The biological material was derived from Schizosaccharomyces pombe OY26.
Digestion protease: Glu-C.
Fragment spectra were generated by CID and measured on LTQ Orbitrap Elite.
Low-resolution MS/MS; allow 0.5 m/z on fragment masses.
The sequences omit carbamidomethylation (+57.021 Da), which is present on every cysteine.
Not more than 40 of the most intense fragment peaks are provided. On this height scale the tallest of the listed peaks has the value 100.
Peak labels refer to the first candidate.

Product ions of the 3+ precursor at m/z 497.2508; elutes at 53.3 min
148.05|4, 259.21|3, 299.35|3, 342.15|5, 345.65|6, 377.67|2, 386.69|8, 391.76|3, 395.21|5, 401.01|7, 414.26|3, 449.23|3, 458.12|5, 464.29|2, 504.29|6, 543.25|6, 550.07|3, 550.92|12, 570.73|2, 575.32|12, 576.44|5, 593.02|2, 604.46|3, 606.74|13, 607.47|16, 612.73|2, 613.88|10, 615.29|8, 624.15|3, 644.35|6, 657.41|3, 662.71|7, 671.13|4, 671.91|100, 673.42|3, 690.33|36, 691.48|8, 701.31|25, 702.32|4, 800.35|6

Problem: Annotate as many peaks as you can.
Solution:
671.91,b13++
690.33,y6
701.31,b7
606.74,b12-NH3++ or b12-H2O++
575.32,y5
386.69,y7-NH3++ or y7-H2O++
615.29,b12++
691.48,y6 iso1
644.35,b6
345.65,y6++
543.25,b5
800.35,b8
504.29,y4
576.44,y5 iso1
395.21,y7++
702.32,b7 iso1
148.05,y1
414.26,b4
299.35,b3

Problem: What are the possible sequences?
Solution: KAVDETGVDAKDIE
Confidence: very high

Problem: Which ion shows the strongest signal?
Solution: The signal at m/z 671.91 is annotated b13++: the first 13 residues (KAVDETGVDAKDI), charge 2+.

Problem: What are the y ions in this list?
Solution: y1, y4, y5, y6 and y7.